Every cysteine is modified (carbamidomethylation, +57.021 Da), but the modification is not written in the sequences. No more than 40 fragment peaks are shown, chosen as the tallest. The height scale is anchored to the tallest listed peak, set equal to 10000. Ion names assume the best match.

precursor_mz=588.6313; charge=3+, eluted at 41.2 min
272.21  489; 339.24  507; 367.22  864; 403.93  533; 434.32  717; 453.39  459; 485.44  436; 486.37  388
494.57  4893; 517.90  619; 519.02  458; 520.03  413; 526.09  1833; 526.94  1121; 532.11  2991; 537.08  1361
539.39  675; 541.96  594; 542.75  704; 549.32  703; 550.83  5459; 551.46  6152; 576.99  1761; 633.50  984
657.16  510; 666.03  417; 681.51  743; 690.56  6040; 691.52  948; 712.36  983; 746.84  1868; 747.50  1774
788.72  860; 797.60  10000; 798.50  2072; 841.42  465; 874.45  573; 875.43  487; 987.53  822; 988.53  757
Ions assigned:
- 272.21: b3+
- 367.22: b4-H2O+
- 403.93: b8-H2O++
- 434.32: y4+
- 453.39: b9-H2O++
- 517.90: b10-H2O++
- 532.11: y14+++ or y5-NH3+
- 539.39: y9++
- 549.32: y5+
- 633.50: y11++
- 666.03: b12++
- 681.51: y12-H2O++
- 690.56: y12++
- 712.36: y6+
- 746.84: y13++
- 788.72: y14-H2O++ or y14-NH3++
- 797.60: y14++
- 841.42: y7+
Best hit: GITINTSHVEYDSATR
Match confidence: near certain, 99%
Formula: C74H118N22O28
Precursor error: +13.3 ppm
Share of listed intensity explained: 47%
Observed mass: 1762.872 Da
Residues whose order the peaks leave open: G1-I2, T6-S7, H8-V9, S13-R16

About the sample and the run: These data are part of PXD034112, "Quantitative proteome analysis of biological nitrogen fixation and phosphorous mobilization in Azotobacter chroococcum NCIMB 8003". Sample conditions: organism: Azotobacter chroococcum; strain: NCIMB 8003; material: cells. Digested with trypsin. Acquisition: CID on Orbitrap Fusion. MS2 resolution: low (0.5 m/z tolerance).